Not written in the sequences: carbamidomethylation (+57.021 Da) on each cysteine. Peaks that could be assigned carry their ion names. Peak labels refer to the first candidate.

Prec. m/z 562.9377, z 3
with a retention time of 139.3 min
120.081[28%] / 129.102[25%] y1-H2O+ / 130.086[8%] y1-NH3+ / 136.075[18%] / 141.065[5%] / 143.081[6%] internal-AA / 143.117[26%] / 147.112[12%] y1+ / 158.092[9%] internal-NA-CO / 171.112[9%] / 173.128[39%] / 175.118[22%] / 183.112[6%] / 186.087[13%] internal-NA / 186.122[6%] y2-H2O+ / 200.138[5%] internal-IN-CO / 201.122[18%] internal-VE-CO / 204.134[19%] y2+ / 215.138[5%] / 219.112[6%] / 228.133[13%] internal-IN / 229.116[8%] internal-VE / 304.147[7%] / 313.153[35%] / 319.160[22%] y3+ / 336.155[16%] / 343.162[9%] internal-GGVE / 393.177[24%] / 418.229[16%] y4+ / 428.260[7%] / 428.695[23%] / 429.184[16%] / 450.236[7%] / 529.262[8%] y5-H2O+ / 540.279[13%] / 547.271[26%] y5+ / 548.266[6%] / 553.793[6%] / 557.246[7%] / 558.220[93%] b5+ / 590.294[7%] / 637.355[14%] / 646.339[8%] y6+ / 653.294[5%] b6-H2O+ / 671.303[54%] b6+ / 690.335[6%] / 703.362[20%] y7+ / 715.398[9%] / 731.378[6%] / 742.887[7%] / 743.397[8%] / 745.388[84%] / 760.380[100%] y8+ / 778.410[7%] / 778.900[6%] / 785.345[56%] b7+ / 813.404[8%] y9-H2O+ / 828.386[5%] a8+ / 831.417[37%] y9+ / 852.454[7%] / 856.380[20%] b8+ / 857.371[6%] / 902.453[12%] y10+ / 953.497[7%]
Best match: M(+15.99)AID(-18.01)EINAAGGVEVDGK
Est. probability: 65%
Also possible: M(+15.99)AIDE(-18.01)INAAGGVEVDGK 20%
Observed mass: 1685.791 Da

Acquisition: Conditions of this sample: organism: Synechococcus; treatment: cyanophage infection. The proteins were cleaved with trypsin. Precursors were fragmented using HCD; instrument: Q Exactive.